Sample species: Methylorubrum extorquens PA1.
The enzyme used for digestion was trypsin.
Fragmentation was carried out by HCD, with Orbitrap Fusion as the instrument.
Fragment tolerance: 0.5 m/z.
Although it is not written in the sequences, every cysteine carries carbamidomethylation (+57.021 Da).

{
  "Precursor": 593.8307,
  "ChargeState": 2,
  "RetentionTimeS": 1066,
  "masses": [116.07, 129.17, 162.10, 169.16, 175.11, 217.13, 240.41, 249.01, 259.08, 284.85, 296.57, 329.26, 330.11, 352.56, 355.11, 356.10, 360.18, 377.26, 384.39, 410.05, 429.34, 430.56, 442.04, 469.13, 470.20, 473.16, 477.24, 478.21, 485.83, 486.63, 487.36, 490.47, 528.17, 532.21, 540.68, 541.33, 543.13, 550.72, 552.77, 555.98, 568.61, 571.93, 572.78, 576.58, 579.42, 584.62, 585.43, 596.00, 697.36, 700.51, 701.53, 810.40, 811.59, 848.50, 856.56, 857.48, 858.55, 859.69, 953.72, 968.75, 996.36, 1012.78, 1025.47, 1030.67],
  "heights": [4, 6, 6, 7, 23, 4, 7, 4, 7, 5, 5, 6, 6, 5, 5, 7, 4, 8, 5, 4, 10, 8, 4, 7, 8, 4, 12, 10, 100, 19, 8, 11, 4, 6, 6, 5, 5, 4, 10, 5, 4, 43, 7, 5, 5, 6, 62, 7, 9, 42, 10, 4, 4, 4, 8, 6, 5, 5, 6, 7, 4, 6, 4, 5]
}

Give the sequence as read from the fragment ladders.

Precursor record: m/z 593.8307 | charge 2+ | neutral mass 1185.647 Da.

Starting from water plus a proton (19.018), the y series reads from the C-terminus:
y1 175.11: +156.09 = R
y3 377.26: +202.15 = a gap consistent with A + M, or D + S, or T + T
y4 490.47: +113.21 = L/I
y6 700.51: +210.04 = a gap consistent with L/I + P
y7 856.56: +156.05 = R
Subtract the last y ion from the whole peptide (MH+): 330.09 = an open gap

b ladder, starting at 1.007 for a proton, read from the N-terminus:
b2 217.13: +216.12 = a gap consistent with D + T, or E + S
b4 487.36: +270.23 = a gap consistent with N + R
b6 697.36: +210.00 = a gap consistent with L/I + P
b7 810.40: +113.04 = L/I
Mass difference, last b ion to MH+ minus H2O: 358.24 = an open gap

Joining the ladders at b 217.13 and y 856.56: 113.97 = N

What the steps support is [216.12 Da]NR[210.00 Da]L[202.15 Da]R; they leave the rest open. Each L may be isoleucine.

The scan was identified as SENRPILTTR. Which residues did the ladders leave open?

SE accounts for the 216.12 gap (calc. 216.075).
PI accounts for the 210.00 gap (calc. 210.137).
TT accounts for the 202.15 gap (calc. 202.095).
The peptide's calculated mass is 1185.647 Da.

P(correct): 99%
Peak identities: y(1) at 175.11, b(2) at 217.13, y(3)-NH3 at 360.18, y(3) at 377.26, b(4)-NH3 at 470.20, y(8)++ at 485.83, b(4) at 487.36, y(4) at 490.47, b(6) at 697.36, y(6) at 700.51, y(6) 13C at 701.53, b(7) at 810.40, y(7) at 856.56